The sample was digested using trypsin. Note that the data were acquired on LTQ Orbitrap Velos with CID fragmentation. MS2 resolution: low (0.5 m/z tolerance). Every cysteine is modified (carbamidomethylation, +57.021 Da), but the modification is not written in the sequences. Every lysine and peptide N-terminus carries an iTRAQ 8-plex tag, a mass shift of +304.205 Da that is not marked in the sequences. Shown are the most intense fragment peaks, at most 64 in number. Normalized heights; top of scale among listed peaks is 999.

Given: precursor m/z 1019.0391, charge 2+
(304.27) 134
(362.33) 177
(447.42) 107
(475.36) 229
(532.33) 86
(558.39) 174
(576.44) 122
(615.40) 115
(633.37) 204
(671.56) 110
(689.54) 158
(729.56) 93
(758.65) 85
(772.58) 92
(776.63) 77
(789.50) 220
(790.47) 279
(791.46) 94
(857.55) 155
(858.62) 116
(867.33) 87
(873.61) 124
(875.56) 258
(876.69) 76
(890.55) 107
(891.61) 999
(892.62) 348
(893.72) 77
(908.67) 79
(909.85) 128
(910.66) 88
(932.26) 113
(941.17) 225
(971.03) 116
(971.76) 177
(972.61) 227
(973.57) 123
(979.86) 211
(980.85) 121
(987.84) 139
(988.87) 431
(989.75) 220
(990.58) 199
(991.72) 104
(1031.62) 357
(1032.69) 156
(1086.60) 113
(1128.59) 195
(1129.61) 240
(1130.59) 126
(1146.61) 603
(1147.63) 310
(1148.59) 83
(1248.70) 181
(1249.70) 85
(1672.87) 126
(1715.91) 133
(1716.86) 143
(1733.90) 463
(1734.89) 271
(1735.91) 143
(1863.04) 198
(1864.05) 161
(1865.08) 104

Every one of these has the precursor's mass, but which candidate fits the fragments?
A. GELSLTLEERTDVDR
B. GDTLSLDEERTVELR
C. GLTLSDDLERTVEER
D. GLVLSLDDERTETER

It is C, GLTLSDDLERTVEER. Tally of matched b and y ions: 5 for A, 7 for B, 17 for C and 8 for D.

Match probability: 0.99
Peak annotations: 304.27 = y2, 362.33 = b1, 447.42 = a2, 475.36 = b2, 532.33 = y4, 558.39 = b3-H2O, 576.44 = b3, 615.40 = y5-H2O, 633.37 = y5, 671.56 = b4-H2O, 689.54 = b4, 758.65 = b5-H2O, 776.63 = b5, 789.50 = y6, 873.61 = b6-H2O, 891.61 = b6, 892.62 = b6 isotope, 932.26 = b14²⁺, 1031.62 = y8, 1032.69 = y8 isotope, 1128.59 = y9-H2O, 1129.61 = y9-NH3, 1130.59 = y9-NH3 isotope, 1146.61 = y9, 1147.63 = y9 isotope, 1248.70 = b9, 1249.70 = b9 isotope, 1715.91 = b13-H2O, 1716.86 = b13-H2O isotope, 1733.90 = b13, 1734.89 = b13 isotope, 1863.04 = b14, 1864.05 = b14 isotope